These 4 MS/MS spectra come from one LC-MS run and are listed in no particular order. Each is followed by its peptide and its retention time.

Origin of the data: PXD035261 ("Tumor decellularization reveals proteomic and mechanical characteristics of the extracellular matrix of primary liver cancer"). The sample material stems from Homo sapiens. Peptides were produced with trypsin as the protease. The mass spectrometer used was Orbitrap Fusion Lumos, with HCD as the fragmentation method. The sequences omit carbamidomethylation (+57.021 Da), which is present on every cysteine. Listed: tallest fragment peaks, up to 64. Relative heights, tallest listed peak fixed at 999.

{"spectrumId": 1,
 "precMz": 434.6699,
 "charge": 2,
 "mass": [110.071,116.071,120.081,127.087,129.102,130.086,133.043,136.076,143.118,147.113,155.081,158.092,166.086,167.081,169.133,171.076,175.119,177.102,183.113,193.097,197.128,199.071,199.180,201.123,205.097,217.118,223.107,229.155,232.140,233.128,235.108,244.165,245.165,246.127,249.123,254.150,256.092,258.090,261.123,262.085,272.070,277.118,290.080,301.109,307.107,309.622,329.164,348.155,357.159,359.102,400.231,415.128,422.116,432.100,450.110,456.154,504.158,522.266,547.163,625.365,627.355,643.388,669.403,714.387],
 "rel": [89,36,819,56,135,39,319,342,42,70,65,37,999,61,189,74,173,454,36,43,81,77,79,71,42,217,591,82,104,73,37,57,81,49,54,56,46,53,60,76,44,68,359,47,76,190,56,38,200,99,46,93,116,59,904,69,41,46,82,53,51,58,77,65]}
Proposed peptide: CECPVGF
Confidence in the match: 0.95
Matched peaks: Imm-F 120.081, a1+ 133.043, y1+ 166.086, int PV-CO 169.133, int PV 197.128, y2-H2O+ 205.097, y2+ 223.107, int PVG 254.150, int CP 258.090, a2+ 262.085, b2-H2O+ 272.070, b2+ 290.080, int CPV 357.159, a3+ 422.116, b3-H2O+ 432.100, b3+ 450.110, b4+ 547.163
RT: 37.3 min

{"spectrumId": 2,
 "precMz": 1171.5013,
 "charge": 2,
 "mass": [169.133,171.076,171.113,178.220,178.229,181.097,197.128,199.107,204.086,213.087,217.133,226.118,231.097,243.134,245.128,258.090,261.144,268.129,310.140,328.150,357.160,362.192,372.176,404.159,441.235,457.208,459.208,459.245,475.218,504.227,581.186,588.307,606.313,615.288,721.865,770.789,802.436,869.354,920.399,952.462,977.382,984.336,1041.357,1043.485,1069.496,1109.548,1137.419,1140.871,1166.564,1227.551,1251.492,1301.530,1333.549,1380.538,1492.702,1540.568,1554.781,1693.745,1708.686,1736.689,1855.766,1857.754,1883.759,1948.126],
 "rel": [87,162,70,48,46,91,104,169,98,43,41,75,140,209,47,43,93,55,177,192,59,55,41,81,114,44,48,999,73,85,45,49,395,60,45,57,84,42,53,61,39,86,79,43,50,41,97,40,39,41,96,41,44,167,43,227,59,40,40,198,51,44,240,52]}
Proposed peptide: DKCPCCYGPLECPVFPTEL
Confidence in the match: 0.99
Matched peaks: int PV-CO 169.133, int PT-CO 171.113, int PT-H2O 181.097, int PV 197.128, int PT 199.107, int TE-H2O 213.087, int FP-CO 217.133, b2-H2O+ 226.118, int TE 231.097, y2-H2O+ 243.134, int FP 245.128, int CP 258.090, y2+ 261.144, int PTE-H2O 310.140, int PTE 328.150, int CPV 357.160, y3+ 362.192, b3+ 404.159, y4-H2O+ 441.235, y4+ 459.245, int FPTE 475.218, int CPVF 504.227, int PCCY 581.186, y5-H2O+ 588.307, y5+ 606.313, b12++ 770.789, y7+ 802.436, b7+ 984.336, b8+ 1041.357, b10+ 1251.492, b11+ 1380.538, b12+ 1540.568, a14+ 1708.686, b14+ 1736.689, a15+ 1855.766, b15+ 1883.759
RT: 54.4 min

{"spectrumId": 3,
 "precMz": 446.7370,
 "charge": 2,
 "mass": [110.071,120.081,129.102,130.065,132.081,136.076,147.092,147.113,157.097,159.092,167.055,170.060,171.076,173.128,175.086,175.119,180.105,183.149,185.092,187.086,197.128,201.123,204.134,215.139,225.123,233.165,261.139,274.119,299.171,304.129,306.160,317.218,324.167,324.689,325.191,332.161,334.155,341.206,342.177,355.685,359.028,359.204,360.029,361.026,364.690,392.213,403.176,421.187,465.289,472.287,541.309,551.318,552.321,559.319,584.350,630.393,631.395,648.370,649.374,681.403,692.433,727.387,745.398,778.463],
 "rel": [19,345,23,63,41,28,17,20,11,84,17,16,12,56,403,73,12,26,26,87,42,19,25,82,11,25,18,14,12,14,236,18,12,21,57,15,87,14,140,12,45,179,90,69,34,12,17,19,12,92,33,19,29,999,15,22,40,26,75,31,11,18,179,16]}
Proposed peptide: FWSLPSR
Confidence in the match: 0.99
Matched peaks: Imm-F 120.081, int PS-CO 157.097, Imm-W 159.092, int SL-CO 173.128, y1+ 175.119, int PS 185.092, int SL 201.123, int WS 274.119, a2+ 306.160, b2+ 334.155, y3-NH3+ 342.177, y3+ 359.204, y6-NH3++ 364.690, b3-H2O+ 403.176, b3+ 421.187, y4+ 472.287, y5-H2O+ 541.309, y5+ 559.319, y6-H2O+ 727.387, y6+ 745.398
RT: 42.2 min

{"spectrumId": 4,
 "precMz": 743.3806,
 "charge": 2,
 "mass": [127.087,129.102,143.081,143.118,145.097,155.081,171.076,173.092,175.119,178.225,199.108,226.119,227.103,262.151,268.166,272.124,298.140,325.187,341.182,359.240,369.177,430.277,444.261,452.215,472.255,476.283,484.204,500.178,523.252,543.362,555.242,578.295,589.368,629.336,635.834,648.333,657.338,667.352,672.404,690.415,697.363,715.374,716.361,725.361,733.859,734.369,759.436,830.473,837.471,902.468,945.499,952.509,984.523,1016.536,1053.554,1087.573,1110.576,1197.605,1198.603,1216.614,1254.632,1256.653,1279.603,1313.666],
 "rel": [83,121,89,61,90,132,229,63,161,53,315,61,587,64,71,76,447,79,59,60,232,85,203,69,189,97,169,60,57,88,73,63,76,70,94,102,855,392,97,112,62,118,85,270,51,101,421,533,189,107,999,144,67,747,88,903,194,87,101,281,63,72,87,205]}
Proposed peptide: ATPEAAN[Deamidated]ASELAALR
Confidence in the match: 0.99
Matched peaks: int AA 143.081, a2+ 145.097, b2-H2O+ 155.081, b2+ 173.092, y1+ 175.119, int TP 199.108, int PE 227.103, int EAA 272.124, int PEA 298.140, y3+ 359.240, int PEAA 369.177, y4+ 430.277, b5-H2O+ 452.215, int PEAAN[Deamidated] 484.204, b6-H2O+ 523.252, y5+ 543.362, int PEAAN[Deamidated]A 555.242, y13-H2O++ 648.333, y13++ 657.338, y6+ 672.404, p-H2O++ 734.369, y7+ 759.436, y8+ 830.473, y9+ 945.499, y10+ 1016.536, y11+ 1087.573, y12-H2O+ 1198.603, y12+ 1216.614, y13+ 1313.666
RT: 39.1 min